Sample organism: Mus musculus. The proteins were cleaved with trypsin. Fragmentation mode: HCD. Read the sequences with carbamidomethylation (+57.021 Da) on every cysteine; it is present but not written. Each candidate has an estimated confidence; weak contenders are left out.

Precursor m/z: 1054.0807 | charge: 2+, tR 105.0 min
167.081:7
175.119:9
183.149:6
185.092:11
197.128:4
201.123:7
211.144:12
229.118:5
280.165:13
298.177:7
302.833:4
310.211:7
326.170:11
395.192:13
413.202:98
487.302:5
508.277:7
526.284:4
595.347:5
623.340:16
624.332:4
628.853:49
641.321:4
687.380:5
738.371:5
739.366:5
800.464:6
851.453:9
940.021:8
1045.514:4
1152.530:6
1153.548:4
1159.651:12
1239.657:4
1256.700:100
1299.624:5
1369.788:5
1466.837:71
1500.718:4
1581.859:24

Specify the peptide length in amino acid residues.
It has 19 residues.

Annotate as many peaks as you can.
  167.081 internal PS-H2O
  175.119 y1
  183.149 internal LP-CO
  185.092 internal PS
  201.123 a2
  211.144 internal LP
  229.118 b2
  298.177 a3
  326.170 b3
  395.192 b4-H2O
  413.202 b4
  487.302 y4
  508.277 b5-H2O
  526.284 b5
  623.340 internal PSLDPL
  628.853 y11++
  641.321 b6
  687.380 y6
  738.371 b7
  800.464 y7
  851.453 b8
  940.021 y17++
  1159.651 y10
  1239.657 y11-NH3
  1256.700 y11
  1369.788 y12
  1466.837 y13
  1581.859 y14

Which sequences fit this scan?
DLPSLDPLPPYVLAEAQLR
Est. probability: 99%

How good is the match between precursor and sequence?
The error is +5.1 ppm relative to the theoretical m/z of 1054.0753.